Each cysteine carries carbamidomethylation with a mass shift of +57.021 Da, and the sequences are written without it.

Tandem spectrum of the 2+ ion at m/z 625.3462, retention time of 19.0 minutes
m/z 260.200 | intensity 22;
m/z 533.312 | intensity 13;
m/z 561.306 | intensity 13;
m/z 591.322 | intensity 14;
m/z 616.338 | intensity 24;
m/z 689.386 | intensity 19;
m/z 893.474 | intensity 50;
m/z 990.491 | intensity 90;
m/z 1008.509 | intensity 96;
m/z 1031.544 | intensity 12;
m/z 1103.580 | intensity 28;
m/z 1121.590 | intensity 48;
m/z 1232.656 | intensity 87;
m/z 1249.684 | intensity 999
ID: KLDGFVTNDIK
Probability correct: 99%
Mods: none
Molecular formula: C56H92N14O18
Calculated mass: 1248.6714 Da
Explained intensity: 93%
Backbone bonds with an ion: 6 of 10
Identified fragments:
m/z 260.200 | intensity 22 | label y2;
m/z 533.312 | intensity 13 | label a5;
m/z 561.306 | intensity 13 | label b5;
m/z 591.322 | intensity 14 | label unassigned;
m/z 616.338 | intensity 24 | label p-H2O++;
m/z 689.386 | intensity 19 | label y6;
m/z 893.474 | intensity 50 | label y8;
m/z 990.491 | intensity 90 | label b9;
m/z 1008.509 | intensity 96 | label y9;
m/z 1031.544 | intensity 12 | label unassigned;
m/z 1103.580 | intensity 28 | label b10;
m/z 1121.590 | intensity 48 | label y10;
m/z 1232.656 | intensity 87 | label unassigned;
m/z 1249.684 | intensity 999 | label p

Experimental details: The sample originates from Phytophthora nicotianae. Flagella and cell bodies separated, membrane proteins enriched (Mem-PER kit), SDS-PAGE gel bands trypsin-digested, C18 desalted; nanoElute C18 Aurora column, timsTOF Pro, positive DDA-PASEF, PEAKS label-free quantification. Protein cleavage by trypsin. Which instrument? timsTOF Pro.